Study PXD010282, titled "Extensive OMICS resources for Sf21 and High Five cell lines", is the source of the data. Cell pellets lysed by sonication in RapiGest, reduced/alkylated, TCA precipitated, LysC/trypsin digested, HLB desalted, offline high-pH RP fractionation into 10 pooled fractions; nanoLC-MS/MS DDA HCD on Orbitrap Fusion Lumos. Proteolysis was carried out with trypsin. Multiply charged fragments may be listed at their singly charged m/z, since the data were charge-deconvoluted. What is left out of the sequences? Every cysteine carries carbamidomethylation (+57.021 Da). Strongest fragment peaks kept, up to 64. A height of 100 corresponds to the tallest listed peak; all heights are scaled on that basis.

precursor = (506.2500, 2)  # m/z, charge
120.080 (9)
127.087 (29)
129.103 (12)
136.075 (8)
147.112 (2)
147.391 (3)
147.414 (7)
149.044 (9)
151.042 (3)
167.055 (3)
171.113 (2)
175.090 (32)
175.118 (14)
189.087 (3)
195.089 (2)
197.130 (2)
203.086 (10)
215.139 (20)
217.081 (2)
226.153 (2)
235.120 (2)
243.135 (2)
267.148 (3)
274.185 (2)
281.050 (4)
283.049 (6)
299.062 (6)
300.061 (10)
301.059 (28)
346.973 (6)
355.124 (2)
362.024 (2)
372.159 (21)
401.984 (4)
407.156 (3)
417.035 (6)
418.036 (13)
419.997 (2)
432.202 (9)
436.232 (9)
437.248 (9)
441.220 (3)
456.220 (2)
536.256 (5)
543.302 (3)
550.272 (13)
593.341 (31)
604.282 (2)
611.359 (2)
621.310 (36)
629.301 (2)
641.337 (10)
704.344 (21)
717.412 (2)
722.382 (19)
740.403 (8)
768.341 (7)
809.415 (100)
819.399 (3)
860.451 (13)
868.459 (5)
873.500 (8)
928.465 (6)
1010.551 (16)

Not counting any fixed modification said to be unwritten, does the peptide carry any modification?
No modifications to list.

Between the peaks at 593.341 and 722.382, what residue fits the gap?
That is a gap of 129.041, so it matches glutamate (E) (residue mass 129.043).

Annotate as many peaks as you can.
809.415 = y7, 175.090 = a2, 593.341 = y5, 722.382 = y6, 175.118 = y1, 203.086 = b2, 437.248 = y3, 136.075 = imm Y, 274.185 = y2

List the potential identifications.
AMSEGVYVR
Confidence: very strong

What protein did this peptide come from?
Uncharacterized protein LOC118268125 isoform X1 (LOC118268125, A0A9R0ECA2, Spodoptera frugiperda), residues 252 to 260; number of other genes with the same peptide: 2.

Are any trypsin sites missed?
Zero missed sites.

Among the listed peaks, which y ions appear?
y1, y2, y3, y5, y6 and y7.